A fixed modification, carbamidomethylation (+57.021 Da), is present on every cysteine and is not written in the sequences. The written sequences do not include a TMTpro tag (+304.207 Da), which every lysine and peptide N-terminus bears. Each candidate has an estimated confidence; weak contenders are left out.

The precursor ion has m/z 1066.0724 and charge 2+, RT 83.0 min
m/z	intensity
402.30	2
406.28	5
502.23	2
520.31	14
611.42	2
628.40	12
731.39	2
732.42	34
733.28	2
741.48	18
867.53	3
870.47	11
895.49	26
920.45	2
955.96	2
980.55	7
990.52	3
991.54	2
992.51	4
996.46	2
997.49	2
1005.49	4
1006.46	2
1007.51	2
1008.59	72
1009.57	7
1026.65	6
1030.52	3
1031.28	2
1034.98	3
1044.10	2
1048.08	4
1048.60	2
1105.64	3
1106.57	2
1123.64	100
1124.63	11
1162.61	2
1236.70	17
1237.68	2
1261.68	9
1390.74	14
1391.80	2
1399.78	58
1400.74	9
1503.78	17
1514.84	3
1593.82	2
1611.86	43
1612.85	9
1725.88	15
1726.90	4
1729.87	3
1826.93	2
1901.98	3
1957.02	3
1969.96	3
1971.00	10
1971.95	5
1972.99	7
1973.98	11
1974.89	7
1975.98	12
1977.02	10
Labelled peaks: 402.30 [y_3], 406.28 [b_1], 502.23 [b_2-18], 520.31 [b_2], 611.42 [y_5-17], 628.40 [y_5], 732.42 [b_4], 733.28 [b_4 13C], 741.48 [y_6], 867.53 [a_5], 870.47 [y_7], 895.49 [b_5], 980.55 [a_6], 990.52 [b_6-18], 1008.59 [b_6], 1026.65 [y_9], 1123.64 [y_10], 1124.63 [y_10 13C], 1162.61 [b_8], 1236.70 [y_11], 1237.68 [y_11 13C], 1261.68 [b_9], 1390.74 [b_10], 1391.80 [b_10 13C], 1399.78 [y_12], 1400.74 [y_12 13C], 1503.78 [b_11], 1514.84 [y_13], 1593.82 [y_14-18], 1611.86 [y_14], 1612.85 [y_14 13C], 1725.88 [y_15], 1726.90 [y_15 13C], 1729.87 [b_13], 1826.93 [b_14-17], 1957.02 [b_15]
Sequence: TNPDYLPGVELPENLR
How sure: 99%
Modified residues: only the fixed ones
Theoretical neutral mass: 2130.1282 Da
Mass error: +1.0 ppm
Intensity explained: 82%
Cleavages seen: 13 of 15
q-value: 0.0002
Protein: Glycerol-3-phosphate dehydrogenase [NAD(P)+] (gpsA, A0A291QH40)
Measured neutral mass: 2130.130 Da
Order taken from the database: P12-E13, N14-L15

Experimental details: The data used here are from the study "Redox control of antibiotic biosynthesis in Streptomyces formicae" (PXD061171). The sample derives from Streptomyces formicae. Experimental condition: material: whole-cell biomass; medium: SFM agar; time: 5 days growth. The digestion used trypsin. Instrument = Orbitrap Eclipse; fragmentation = CID. Fragment m/z values are accurate only to about 0.5.